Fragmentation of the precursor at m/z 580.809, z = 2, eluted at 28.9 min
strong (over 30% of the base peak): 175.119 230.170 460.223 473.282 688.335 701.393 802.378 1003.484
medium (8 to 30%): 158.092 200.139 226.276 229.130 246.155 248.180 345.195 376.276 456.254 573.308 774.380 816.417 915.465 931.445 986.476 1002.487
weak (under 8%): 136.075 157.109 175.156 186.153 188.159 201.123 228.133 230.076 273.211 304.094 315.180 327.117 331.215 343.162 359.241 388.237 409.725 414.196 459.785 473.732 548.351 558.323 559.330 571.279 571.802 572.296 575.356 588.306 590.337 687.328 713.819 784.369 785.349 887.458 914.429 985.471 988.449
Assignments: [(175.119, "y(1)"), (246.155, "y(2)"), (359.241, "y(3)"), (473.282, "y(4)"), (588.306, "y(5)"), (701.393, "y(6)"), (816.417, "y(7)"), (345.195, "b(1)"), (460.223, "b(2)"), (573.308, "b(3)"), (688.335, "b(4)"), (802.378, "b(5)"), (915.465, "b(6)"), (157.109, "y(1)-H2O"), (158.092, "y(1)-NH3"), (229.130, "y(2)-NH3"), (456.254, "y(4)-NH3"), (571.279, "y(5)-NH3"), (784.369, "b(5)-H2O"), (785.349, "b(5)-NH3"), (774.380, "a(5)"), (571.802, "p-H2O²⁺"), (572.296, "p-NH3²⁺"), (200.139, "int(NI-CO)"), (228.133, "int(NI)"), (230.076, "int(DN)"), (343.162, "int(IDN)"), (414.196, "int(DNIA)"), (230.170, "intact tag")]
Peptide matches:
  (tmt)-DDIDNIAR (prob. 0.99)
Modifications: a TMT 6/10/11-plex tag on the N-terminus
Elemental formula: C45[13C]4H82N13[15N]O18
Explained intensity: 76%
Cleavages seen: 7 of 7
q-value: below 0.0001
Organism: Homo sapiens
Measured neutral mass: 1159.603 Da

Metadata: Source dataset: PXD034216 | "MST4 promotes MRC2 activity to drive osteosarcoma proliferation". The sample was obtained from Homo sapiens. Recorded for this sample: strain: SaOS-2; material: osteosarcoma cells; tmt mix: MST4 overexpression and empty vector control, three replicates each. Peptides were generated by digestion with trypsin. Which instrument and fragmentation? Orbitrap Fusion and HCD.